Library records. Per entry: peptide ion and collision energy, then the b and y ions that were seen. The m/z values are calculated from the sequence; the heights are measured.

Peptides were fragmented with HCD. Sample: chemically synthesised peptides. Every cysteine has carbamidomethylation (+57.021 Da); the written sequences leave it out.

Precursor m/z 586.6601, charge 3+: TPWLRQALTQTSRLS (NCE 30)
106.050	90	y1
199.108	166	b2
346.190	47	y6²⁺
375.235	29	y3
385.187	85	b3
391.719	93	b6²⁺
396.714	60	y7²⁺
427.238	279	b7²⁺
453.256	37	y8²⁺
462.267	158	y4
483.780	162	b8²⁺
534.303	71	b9²⁺
563.315	600	y5
598.333	43	b10²⁺
630.855	190	y11²⁺
648.857	25	b11²⁺
654.372	29	b5
687.397	437	y12²⁺
691.373	433	y6
692.373	131	b12²⁺
770.423	26	b13²⁺
780.436	999	y13²⁺
782.431	29	b6
792.421	573	y7
828.963	205	y14²⁺
853.468	155	b7
905.505	106	y8
966.552	126	b8
976.542	43	y9
1067.600	51	b9

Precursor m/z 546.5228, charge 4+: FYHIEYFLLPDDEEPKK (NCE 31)
147.113	71	y1
186.634	12	y3²⁺
251.155	14	y4²⁺
275.208	14	y2
311.139	24	b2
319.822	80	y8³⁺
345.666	12	b5²⁺
357.517	8	y9³⁺
372.261	145	y3
373.190	11	y6²⁺
427.198	14	b6²⁺
430.703	19	y7²⁺
448.198	106	b3
479.230	999	y8²⁺
500.732	19	b7²⁺
501.303	29	y4
535.772	142	y9²⁺
561.282	47	b4
592.314	12	y10²⁺
630.346	42	y5
665.848	6	y11²⁺
690.325	134	b5
745.373	98	y6
747.380	8	y12²⁺
853.388	180	b6
860.400	172	y7
957.452	240	y8
1000.456	208	b7
1070.536	13	y9
1113.540	101	b8
1183.620	5	y10

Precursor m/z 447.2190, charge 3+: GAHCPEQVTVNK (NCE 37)
129.066	131	b2
147.113	414	y1
261.156	999	y2
266.125	440	b3
326.629	92	b6²⁺
360.224	264	y3
426.155	709	b4
461.272	528	y4
560.340	178	y5
652.251	97	b6

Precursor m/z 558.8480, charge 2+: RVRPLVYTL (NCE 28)
132.102	228	y1
233.150	775	y2
311.711	152	b5²⁺
361.245	283	b6²⁺
396.213	134	y3
412.278	420	b3
442.777	783	b7²⁺
493.301	999	b8²⁺
721.483	102	b6
884.547	122	b7
960.588	232	y8